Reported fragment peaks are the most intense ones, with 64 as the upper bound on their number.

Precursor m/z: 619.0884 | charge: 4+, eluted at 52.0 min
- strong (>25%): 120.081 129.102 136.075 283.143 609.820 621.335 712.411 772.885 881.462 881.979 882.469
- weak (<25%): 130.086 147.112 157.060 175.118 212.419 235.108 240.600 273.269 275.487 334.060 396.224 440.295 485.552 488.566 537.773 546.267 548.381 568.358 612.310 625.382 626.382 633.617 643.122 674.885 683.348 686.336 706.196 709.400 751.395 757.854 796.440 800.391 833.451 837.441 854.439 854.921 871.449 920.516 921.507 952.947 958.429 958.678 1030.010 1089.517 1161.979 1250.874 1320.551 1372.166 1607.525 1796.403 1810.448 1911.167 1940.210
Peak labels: 129.102 = y1-18 | 130.086 = y1-17 | 147.112 = y1 | 396.224 = b8-18^2+ | 440.295 = b4 | 568.358 = b5 | 612.310 = y6 | 625.382 = b6 | 683.348 = y7 | 712.411 = b7 | 796.440 = y8 | 881.462 = y16^2+
Candidate sequences:
1. RLVAQGSPPLKEWQSLAGPHSSK, probability 90%
PTMs: none; Mass error: +0.3 ppm; Share of listed intensity explained: 20%; Backbone bonds with an ion: 8 of 22; Species: Mus musculus; Measured neutral mass: 2472.324 Da; Order taken from the database: R1-A4, P8-S15, G18-S22

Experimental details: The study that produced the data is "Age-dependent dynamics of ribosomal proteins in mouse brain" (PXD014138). Taxon: Mus musculus. Sample conditions: strain: CD-1 IGS. For digestion, trypsin was used. The mass spectrometer was Orbitrap Fusion.